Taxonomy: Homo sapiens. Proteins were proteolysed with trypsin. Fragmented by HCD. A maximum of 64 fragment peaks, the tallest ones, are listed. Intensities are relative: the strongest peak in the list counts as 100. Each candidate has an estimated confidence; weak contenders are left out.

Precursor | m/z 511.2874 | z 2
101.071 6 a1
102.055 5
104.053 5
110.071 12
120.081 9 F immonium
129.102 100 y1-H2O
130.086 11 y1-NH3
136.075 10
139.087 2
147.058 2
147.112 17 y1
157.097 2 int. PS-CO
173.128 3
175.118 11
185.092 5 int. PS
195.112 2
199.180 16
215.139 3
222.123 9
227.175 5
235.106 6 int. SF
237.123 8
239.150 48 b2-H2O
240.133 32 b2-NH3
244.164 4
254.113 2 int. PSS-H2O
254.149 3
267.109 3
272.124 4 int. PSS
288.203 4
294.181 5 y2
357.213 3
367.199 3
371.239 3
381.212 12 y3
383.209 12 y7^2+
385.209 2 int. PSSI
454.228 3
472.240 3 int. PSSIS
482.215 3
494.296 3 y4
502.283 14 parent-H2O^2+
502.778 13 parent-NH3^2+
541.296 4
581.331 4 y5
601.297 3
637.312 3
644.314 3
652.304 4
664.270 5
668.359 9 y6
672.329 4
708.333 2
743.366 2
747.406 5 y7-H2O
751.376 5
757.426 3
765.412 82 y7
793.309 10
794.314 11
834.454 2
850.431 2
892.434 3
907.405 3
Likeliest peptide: QKPSSISFK
Estimated confidence: 99%
Modified residues: none | Molecular formula: C46H76N12O14 | Precursor error: -0.1 ppm | Explained intensity: 68%